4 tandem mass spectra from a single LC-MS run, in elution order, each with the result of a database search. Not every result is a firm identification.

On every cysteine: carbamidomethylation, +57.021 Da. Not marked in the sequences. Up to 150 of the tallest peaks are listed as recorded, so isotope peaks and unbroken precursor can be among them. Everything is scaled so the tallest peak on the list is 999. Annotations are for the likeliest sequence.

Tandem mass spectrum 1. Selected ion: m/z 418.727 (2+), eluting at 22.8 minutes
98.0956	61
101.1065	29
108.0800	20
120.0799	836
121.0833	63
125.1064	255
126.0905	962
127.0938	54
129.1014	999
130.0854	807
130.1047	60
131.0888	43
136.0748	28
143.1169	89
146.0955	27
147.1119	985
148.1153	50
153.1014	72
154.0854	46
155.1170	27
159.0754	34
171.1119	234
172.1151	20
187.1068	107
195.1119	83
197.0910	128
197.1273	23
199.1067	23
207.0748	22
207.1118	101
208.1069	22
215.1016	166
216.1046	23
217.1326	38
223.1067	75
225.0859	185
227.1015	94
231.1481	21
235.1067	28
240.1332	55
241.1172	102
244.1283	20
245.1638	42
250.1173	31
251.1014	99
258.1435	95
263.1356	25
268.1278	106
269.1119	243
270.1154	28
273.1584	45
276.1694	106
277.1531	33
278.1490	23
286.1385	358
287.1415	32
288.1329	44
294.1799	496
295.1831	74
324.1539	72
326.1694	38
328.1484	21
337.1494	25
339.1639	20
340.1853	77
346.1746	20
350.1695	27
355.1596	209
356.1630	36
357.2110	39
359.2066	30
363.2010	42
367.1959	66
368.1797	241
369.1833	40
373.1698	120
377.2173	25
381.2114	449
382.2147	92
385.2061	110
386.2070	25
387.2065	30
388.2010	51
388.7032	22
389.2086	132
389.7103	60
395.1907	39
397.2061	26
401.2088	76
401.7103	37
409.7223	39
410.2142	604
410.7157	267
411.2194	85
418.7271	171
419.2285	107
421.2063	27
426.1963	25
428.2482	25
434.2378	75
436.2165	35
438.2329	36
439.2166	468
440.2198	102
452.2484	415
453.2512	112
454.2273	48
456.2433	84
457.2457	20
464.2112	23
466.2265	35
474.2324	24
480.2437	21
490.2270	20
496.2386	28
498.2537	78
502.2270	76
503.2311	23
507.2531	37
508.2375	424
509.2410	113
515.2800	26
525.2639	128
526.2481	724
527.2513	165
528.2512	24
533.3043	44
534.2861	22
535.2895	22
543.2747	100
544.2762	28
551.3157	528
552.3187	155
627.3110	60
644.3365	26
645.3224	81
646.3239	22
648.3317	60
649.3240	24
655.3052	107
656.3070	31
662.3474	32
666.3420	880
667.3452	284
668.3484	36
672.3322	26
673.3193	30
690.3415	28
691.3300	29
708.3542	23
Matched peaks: 129.1014 is y1-H2O; 147.1119 is y1; 666.3420 is y6; 120.0799 is imm F; 130.0854 is y1-NH3; 526.2481 is b5-NH3; 410.2142 is precursor-NH3++; 551.3157 is y5; 294.1799 is y2; 439.2166 is b4-NH3; 381.2114 is y3; 452.2484 is y4; 286.1385 is b2; 667.3452 is y6 isotope; 410.7157 is precursor-NH3++ isotope; 269.1119 is b2-NH3; 368.1797 is b3-NH3; 171.1119 is b1; 418.7271 is precursor++; 215.1016 is internal-DV; 527.2513 is b5-NH3 isotope; 552.3187 is y5 isotope; 525.2639 is b5-H2O; 373.1698 is internal-DVAS; 453.2512 is y4 isotope; 385.2061 is b3; 419.2285 is precursor++ isotope; 187.1068 is internal-DV-CO; 268.1278 is b2-H2O; 276.1694 is y2-H2O; 440.2198 is b4-NH3 isotope; 207.1118 is internal-SF-CO; 543.2747 is b5; 258.1435 is a2; 382.2147 is y3 isotope; 143.1169 is a1; 411.2194 is precursor-NH3++ 2nd isotope; 456.2433 is b4; 434.2378 is y4-H2O; 295.1831 is y2 isotope; 367.1959 is b3-H2O; 121.0833 is imm F isotope; 130.1047 is y1-H2O isotope; 648.3317 is y6-H2O; 148.1153 is y1 isotope; 533.3043 is y5-H2O; 131.0888 is y1-NH3 isotope; 363.2010 is y3-H2O; 369.1833 is b3-NH3 isotope; 357.2110 is a3; 409.7223 is precursor-H2O++; 668.3484 is y6 2nd isotope; 438.2329 is b4-H2O; 159.0754 is internal-AS; 277.1531 is y2-NH3; 662.3474 is a6; 287.1415 is b2 isotope; 673.3193 is b6-NH3; 101.1065 is imm K; 235.1067 is internal-SF; 690.3415 is b6; 270.1154 is b2-NH3 isotope; 544.2762 is b5 isotope; 515.2800 is a5; 672.3322 is b6-H2O; 386.2070 is b3 isotope; 263.1356 is b5-H2O++; 428.2482 is a4; 528.2512 is b5-NH3 2nd isotope; 216.1046 is internal-DV isotope; 534.2861 is y5-NH3; 172.1151 is b1 isotope; 457.2457 is b4 isotope
Sequence: [Acetyl]-KDVASFK
ID confidence: fairly high
Precursor neutral mass: 835.439 Da; Stretches of unproven order: none

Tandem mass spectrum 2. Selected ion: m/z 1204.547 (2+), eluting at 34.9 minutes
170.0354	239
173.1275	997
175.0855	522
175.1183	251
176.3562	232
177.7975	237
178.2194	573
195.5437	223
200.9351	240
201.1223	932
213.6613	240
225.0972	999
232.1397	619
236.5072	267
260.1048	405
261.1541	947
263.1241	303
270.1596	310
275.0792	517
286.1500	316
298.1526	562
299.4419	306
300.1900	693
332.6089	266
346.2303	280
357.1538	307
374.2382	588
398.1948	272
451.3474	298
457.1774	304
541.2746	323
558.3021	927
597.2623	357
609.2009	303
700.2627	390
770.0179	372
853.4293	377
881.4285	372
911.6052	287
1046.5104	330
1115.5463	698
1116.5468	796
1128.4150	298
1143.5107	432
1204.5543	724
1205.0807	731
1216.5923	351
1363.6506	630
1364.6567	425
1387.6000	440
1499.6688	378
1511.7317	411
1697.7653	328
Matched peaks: 225.0972 is b2; 1116.5468 is y9 isotope; 1115.5463 is y9; 1363.6506 is y11; 1364.6567 is y11 isotope; 597.2623 is b6; 1216.5923 is y10; 286.1500 is y2-NH3; 175.1183 is y1
Sequence: SHIDGSYHFFTPENVMEIQR selected as M+1
ID confidence: medium
Precursor neutral mass: 2407.079 Da (M+1 peak)

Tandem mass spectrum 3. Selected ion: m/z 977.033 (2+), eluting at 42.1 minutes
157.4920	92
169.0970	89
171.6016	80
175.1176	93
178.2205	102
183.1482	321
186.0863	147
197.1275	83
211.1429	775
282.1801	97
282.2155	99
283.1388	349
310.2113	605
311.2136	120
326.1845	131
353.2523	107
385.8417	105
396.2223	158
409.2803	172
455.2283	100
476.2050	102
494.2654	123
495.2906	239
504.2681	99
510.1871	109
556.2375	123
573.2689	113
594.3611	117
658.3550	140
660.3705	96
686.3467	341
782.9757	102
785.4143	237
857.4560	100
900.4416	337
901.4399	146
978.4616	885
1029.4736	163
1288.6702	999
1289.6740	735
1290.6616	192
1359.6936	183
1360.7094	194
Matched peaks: 1288.6702 is y11; 1289.6740 is y11 isotope; 310.2113 is internal-PLV; 283.1388 is b3; 686.3467 is internal-PPTYNI; 495.2906 is b5; 409.2803 is internal-PLVV; 396.2223 is b4; 186.0863 is b2; 311.2136 is internal-PLV isotope; 594.3611 is b6; 504.2681 is y4; 282.1801 is internal-APL
Sequence: NAPLVVAPPTYNIVDELK
ID confidence: fairly high
Precursor neutral mass: 1952.051 Da; Stretches of unproven order: N1-A2, P8-V14, D15-K18

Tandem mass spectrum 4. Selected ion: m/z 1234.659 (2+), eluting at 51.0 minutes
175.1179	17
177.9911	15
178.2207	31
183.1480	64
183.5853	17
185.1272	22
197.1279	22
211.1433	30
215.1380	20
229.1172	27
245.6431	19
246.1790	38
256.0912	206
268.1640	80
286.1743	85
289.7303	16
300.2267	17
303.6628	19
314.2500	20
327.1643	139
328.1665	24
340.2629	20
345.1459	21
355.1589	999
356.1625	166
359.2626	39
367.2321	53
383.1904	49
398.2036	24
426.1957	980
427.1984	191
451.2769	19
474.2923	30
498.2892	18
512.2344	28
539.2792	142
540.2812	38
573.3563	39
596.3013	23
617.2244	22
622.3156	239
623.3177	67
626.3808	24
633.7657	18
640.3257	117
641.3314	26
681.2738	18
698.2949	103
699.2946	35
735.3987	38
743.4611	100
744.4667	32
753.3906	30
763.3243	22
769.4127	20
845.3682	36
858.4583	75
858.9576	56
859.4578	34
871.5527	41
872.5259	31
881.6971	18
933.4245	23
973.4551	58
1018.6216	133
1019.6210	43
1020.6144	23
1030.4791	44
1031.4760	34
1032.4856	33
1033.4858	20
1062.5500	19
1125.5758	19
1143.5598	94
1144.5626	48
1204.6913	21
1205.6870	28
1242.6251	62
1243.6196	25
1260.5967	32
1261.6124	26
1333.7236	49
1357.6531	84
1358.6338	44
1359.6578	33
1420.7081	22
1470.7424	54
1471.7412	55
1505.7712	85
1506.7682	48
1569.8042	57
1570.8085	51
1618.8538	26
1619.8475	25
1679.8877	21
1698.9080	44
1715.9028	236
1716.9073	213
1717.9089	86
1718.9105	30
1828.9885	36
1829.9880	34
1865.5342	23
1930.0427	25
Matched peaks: 355.1589 is b4; 426.1957 is b5; 622.3156 is b7-H2O; 1715.9028 is y16; 1716.9073 is y16 isotope; 256.0912 is b3; 427.1984 is b5 isotope; 356.1625 is b4 isotope; 539.2792 is b6; 327.1643 is a4; 1018.6216 is y9; 640.3257 is b7; 743.4611 is y7; 1717.9089 is y16 2nd isotope; 286.1743 is internal-AIT; 1505.7712 is y14; 268.1640 is internal-PIG; 858.4583 is y16++; 623.3177 is b7-H2O isotope; 183.1480 is internal-LP-CO; 858.9576 is y16++ isotope; 383.1904 is internal-PIGD; 1333.7236 is y12; 1506.7682 is y14 isotope; 1019.6210 is y9 isotope; 871.5527 is y8; 573.3563 is y5; 359.2626 is y3; 246.1790 is y2; 540.2812 is b6 isotope; 735.3987 is b8-H2O; 1828.9885 is y17; 859.4578 is y16++ 2nd isotope; 1829.9880 is y17 isotope; 744.4667 is y7 isotope; 753.3906 is y14++; 1718.9105 is y16 3rd isotope; 211.1433 is internal-LP; 474.2923 is y4; 1205.6870 is y11 isotope; 512.2344 is internal-PIGDE; 229.1172 is internal-DL; 1618.8538 is y15; 641.3314 is b7 isotope; 1930.0427 is y18; 1619.8475 is y15 isotope; 328.1665 is a4 isotope; 398.2036 is a5; 197.1279 is internal-IT-H2O; 185.1272 is internal-AI; 1204.6913 is y11; 215.1380 is internal-IT
Sequence: SN[Ammonia-loss]AVAITLPIGDEADFKGIVDLVK
ID confidence: medium
Precursor neutral mass: 2467.303 Da

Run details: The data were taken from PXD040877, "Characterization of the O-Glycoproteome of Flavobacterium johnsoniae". Sample organism: Flavobacterium johnsoniae UW101. Recorded for this sample: strain: UW101; material: soluble fraction; extract: SDS-PAGE gel bands, trypsin digest. Protease used: trypsin. Mass spectrometer used: Orbitrap Fusion Lumos.